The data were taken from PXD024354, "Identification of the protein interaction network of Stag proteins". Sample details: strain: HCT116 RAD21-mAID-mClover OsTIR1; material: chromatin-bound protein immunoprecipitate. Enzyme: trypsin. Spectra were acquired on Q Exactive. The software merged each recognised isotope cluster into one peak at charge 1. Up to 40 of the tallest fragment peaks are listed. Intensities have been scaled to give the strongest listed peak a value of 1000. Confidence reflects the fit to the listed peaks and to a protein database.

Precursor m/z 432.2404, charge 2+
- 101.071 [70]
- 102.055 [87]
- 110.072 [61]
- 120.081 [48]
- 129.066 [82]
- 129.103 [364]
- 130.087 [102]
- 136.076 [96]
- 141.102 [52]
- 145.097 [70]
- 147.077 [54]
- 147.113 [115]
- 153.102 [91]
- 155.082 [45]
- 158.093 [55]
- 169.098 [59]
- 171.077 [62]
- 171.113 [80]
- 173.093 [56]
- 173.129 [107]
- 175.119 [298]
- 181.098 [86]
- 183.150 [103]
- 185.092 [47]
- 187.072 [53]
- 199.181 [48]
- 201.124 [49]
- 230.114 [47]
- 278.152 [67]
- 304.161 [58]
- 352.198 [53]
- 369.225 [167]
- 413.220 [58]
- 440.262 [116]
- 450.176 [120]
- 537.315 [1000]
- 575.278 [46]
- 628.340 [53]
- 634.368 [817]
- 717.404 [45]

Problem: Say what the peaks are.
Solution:
175.119  y1
369.225  y3
440.262  y4
537.315  y5
634.368  y6
129.066  b2
230.114  b3
158.093  y1-17
352.198  y3-17
717.404  y7-18
101.071  a2
141.102  PA-28 internal
145.097  AT-28 internal
155.082  AT-18 internal
169.098  PA internal
173.093  AT internal

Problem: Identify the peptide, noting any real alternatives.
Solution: GATPPAPPR
Probability correct: 99%
Lower-ranked matches: none found